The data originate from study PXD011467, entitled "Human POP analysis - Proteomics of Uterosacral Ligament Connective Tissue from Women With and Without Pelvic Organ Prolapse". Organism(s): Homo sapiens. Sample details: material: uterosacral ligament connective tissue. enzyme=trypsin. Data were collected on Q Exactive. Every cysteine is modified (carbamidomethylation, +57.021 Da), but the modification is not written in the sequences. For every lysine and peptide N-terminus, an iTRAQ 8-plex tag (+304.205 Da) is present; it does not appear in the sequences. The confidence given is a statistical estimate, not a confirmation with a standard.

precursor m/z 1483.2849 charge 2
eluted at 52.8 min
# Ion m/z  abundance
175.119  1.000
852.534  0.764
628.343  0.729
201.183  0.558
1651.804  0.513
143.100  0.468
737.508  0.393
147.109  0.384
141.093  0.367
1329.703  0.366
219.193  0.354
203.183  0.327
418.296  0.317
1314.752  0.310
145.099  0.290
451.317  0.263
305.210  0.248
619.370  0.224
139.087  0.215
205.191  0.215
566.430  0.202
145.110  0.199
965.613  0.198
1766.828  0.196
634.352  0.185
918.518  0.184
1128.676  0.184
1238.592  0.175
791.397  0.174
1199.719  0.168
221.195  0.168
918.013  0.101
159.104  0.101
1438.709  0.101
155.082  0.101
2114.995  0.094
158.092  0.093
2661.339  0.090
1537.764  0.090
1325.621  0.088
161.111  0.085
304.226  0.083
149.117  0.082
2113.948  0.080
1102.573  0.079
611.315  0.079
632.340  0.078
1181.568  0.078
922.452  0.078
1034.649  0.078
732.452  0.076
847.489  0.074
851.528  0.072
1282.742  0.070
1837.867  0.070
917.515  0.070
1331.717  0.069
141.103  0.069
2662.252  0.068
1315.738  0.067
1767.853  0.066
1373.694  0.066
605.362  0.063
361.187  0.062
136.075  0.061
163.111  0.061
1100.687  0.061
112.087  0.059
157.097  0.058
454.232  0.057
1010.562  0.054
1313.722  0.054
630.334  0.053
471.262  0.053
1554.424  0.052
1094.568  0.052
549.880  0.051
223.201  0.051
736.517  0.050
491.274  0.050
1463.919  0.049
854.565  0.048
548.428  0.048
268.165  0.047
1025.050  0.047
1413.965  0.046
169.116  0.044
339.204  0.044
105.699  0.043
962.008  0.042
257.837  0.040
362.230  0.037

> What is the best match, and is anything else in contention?
KDLYAN[Deamidated]NVLSGGTTMYPGIADR, probability 99%

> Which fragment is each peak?
Imm-R-NH3 112.087, Imm-Y 136.075, internal-PG 155.082, y1-NH3 158.092, y1 175.119, internal-PGI 268.165, whole tag 305.210, internal-PGIA 339.204, y3 361.187, internal-PGIAD 454.232, y6-NH3 611.315, y6 628.343, b1 737.508, y7 791.397, b2 852.534, y8 922.452, b3 965.613, a4 1100.687, b4 1128.676, y11 1181.568, b5 1199.719, y12 1238.592, b6 1314.752, y13 1325.621, b20-H2O^2 1329.703, y14 1438.709, y15 1537.764, y16 1651.804, y17 1766.828, y18 1837.867